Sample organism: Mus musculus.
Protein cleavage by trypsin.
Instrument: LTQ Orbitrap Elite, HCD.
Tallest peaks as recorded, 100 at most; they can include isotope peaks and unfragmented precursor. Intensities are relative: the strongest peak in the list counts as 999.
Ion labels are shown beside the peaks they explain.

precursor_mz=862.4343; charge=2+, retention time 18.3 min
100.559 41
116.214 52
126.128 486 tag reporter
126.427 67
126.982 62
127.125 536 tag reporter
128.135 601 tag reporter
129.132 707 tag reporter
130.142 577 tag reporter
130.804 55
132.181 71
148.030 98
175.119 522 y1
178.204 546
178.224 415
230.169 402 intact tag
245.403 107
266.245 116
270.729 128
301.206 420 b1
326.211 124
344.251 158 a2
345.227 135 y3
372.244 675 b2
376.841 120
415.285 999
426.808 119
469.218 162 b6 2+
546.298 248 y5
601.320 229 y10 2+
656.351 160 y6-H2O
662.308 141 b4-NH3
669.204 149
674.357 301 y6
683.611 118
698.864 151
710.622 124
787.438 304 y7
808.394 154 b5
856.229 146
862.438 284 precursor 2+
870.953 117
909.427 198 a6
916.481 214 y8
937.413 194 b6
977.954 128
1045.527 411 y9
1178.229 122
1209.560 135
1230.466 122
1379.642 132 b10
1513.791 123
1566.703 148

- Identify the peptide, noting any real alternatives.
  #1 [TMT6plex]-AAC[Trioxidation]REEIQSNAVR - very likely

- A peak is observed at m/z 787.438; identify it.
  At m/z 787.438 the ion is y7, which denotes the last 7 residues (IQSNAVR), charge 1+.

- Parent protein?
  Xin actin-binding repeat-containing protein 1 (Xirp1, O70373), residues 255 to 267.

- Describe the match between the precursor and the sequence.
  A theoretical m/z of 862.4334 puts the error at +1.1 ppm.